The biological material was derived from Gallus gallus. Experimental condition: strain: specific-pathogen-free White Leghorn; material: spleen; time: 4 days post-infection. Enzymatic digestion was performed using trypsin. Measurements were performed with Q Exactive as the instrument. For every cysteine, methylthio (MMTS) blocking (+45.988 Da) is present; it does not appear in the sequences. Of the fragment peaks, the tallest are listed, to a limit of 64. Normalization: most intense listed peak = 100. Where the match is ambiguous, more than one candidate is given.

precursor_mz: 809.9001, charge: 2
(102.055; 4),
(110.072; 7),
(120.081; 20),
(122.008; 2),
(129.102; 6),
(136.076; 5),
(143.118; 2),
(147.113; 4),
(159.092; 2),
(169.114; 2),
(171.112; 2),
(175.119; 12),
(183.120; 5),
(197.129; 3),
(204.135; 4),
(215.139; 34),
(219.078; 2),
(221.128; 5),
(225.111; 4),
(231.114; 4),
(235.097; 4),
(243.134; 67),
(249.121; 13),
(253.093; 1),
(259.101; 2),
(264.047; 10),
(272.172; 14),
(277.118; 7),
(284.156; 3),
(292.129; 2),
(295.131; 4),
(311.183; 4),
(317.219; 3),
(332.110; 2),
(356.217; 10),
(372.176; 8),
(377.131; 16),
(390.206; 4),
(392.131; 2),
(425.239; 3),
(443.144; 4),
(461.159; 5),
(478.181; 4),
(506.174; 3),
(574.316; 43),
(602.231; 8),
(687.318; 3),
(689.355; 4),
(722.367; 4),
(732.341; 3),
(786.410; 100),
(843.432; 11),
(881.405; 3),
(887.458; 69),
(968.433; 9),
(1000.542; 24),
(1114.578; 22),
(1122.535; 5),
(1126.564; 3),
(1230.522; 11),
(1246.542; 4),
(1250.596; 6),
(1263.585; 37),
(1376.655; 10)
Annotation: 175.119 y1+ +R; 390.206 y3+ +QS; 689.355 y6+ +DAL; 786.410 y7+ +P; 887.458 y8+ +T; 1000.542 y9+ +L; 1114.578 y10+ +N; 1263.585 y11+ +C; 1376.655 y12+ +I; 243.134 b2+ +LE; 356.217 b3+ +I; 732.341 b6+ +CNL; 1246.542 y11-NH3+; 602.231 b5-NH3+; 215.139 a2+; 264.047 int CN; 377.131 int ICN; 392.131 int EIC; 478.181 int CNLT; 506.174 int EICN; 102.055 E immonium
Leading candidate: LEICNLTPDALQSR
Posterior probability: 0.99
Mods: only the fixed ones
Formula: C67H115N19O23S2
Mass error: +0.1 ppm
Intensity explained: 64%
Observed mass: 1617.786 Da